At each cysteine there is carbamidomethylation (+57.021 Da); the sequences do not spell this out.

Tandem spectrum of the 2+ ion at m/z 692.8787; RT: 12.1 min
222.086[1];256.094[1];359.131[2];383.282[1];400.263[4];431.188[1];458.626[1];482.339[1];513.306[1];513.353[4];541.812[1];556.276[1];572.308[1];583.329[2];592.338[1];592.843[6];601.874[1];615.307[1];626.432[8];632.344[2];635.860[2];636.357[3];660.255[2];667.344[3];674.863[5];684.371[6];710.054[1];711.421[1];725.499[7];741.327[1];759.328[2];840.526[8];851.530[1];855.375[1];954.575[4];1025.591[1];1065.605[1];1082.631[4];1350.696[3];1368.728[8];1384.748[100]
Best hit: NSTGANDVIIRPK
Conf.: 0.99
Elemental formula: C58H101N19O20; Precursor mass error: -3.0 ppm; Intensity explained: 80%; Backbone bonds with an ion: 10 of 12; Source protein: Multifunctional fusion protein (secD, B2UL50); Residues: 111-123; Observed mass: 1383.743 Da
Fragment matches:
222.086[1] [?];256.094[1] [?];359.131[2] [?];383.282[1] [?];400.263[4] [y3];431.188[1] [b5];458.626[1] [?];482.339[1] [VIIR internal];513.306[1] [y9²⁺];513.353[4] [y4];541.812[1] [y10²⁺];556.276[1] [?];572.308[1] [?];583.329[2] [y11-H2O²⁺];592.338[1] [y11²⁺];592.843[6] [?];601.874[1] [?];615.307[1] [?];626.432[8] [y5];632.344[2] [?];635.860[2] [y12²⁺];636.357[3] [y12²⁺+i];660.255[2] [b7];667.344[3] [?];674.863[5] [?];684.371[6] [precursor-NH3²⁺];710.054[1] [?];711.421[1] [?];725.499[7] [y6];741.327[1] [b8-H2O];759.328[2] [b8];840.526[8] [y7];851.530[1] [?];855.375[1] [b9-NH3];954.575[4] [y8];1025.591[1] [y9];1065.605[1] [y10-NH3];1082.631[4] [y10];1350.696[3] [?];1368.728[8] [?];1384.748[100] [precursor]

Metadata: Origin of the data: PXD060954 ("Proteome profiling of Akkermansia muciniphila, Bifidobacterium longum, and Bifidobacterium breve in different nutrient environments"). The sample under study is from Akkermansia muciniphila ATCC BAA-835. Sample details: strain: ATCC BAA-835; treatment: monoculture; medium: BHI base medium; material: cell pellet; time: 24 h. Digest: trypsin. Tandem mass spectra were obtained on timsTOF Pro.